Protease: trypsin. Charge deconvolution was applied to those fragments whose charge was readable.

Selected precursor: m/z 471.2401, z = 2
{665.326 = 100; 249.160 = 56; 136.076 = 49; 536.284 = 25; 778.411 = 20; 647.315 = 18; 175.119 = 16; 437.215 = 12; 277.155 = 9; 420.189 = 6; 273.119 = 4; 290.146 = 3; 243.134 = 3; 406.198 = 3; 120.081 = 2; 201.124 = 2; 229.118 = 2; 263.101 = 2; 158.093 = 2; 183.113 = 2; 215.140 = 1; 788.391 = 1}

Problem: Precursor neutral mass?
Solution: Subtract 1.00728 from the m/z and multiply the result by 2: 940.466 Da.

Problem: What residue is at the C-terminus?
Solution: Arginine, i.e. R.

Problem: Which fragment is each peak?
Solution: imm. F 120.081, imm. Y 136.076, y1-NH3 158.093, y1 175.119, internal EV-CO 201.124, internal IE-CO 215.140, internal EV 229.118, internal IE 243.134, a2 249.160, internal FD 263.101, y2-NH3 273.119, b2 277.155, y2 290.146, b3 406.198, y3-NH3 420.189, y3 437.215, y4 536.284, y5-H2O 647.315, y5 665.326, y6 778.411

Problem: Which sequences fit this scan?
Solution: YIEVFDR [99%]